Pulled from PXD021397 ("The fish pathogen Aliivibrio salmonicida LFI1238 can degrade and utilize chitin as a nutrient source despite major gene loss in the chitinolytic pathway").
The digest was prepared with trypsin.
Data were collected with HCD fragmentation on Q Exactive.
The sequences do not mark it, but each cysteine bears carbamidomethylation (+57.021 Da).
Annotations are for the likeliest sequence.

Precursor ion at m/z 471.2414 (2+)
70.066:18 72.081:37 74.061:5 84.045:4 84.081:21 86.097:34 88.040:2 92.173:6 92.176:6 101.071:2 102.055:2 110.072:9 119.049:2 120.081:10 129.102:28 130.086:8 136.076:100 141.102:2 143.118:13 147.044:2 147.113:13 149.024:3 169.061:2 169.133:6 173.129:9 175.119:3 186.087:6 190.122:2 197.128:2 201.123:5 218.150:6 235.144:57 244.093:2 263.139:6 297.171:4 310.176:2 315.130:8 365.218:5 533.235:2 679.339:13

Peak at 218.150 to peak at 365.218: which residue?
Between the peaks lies a gap of 147.068, matching phenylalanine (F), for which the residue mass is 147.068.

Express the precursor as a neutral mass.
Neutral mass: 940.468 Da; formula: (m/z − 1.00728) × 2.

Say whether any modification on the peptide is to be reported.
No, none to report.

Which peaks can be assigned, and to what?
- Y immonium, 136.076
- a2, 235.144
- V immonium, 72.081
- y1-18, 129.102
- K-17 immonium, 84.081
- y6, 679.339
- y1, 147.113
- F immonium, 120.081
- y1-17, 130.086
- internal ANE, 315.130
- b2, 263.139
- y2, 218.150
- internal AN, 186.087
- y2-17, 201.123
- y3, 365.218
- E-18 immonium, 84.045
- E immonium, 102.055
- internal NE, 244.093

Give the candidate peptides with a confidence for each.
YVANEFAK
Confidence: 99%
Close rivals: n/a

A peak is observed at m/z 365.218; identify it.
The ion y3 accounts for m/z 365.218: the last 3 residues (FAK), charge 1+.

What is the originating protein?
tRNA pseudouridine synthase D (truD, B6EKL4), residues 58 to 65.

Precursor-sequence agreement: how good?
Calc. m/z 471.2400, error +3.0 ppm.

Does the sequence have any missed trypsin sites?
None present.